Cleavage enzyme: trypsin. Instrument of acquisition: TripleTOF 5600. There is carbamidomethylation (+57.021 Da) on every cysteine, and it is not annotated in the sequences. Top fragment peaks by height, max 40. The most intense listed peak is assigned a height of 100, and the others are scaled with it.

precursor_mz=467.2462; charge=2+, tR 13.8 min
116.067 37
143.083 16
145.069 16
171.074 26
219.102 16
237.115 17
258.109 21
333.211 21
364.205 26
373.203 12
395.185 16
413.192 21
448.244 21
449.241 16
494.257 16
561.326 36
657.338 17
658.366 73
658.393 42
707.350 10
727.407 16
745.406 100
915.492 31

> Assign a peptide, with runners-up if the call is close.
STSPIDSVK (99%)

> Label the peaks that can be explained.
b2-H2O (171.074), b3-H2O (258.109), y3 (333.211), y7-H2O^2+ (364.205), y7^2+ (373.203), y4 (448.244), y5 (561.326), y6 (658.366), y7-H2O (727.407), y7 (745.406)

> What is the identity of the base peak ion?
The peak at m/z 745.406 comes from y7, that is, the last 7 residues (SPIDSVK), charge 1+.

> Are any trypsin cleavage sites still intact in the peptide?
No missed sites.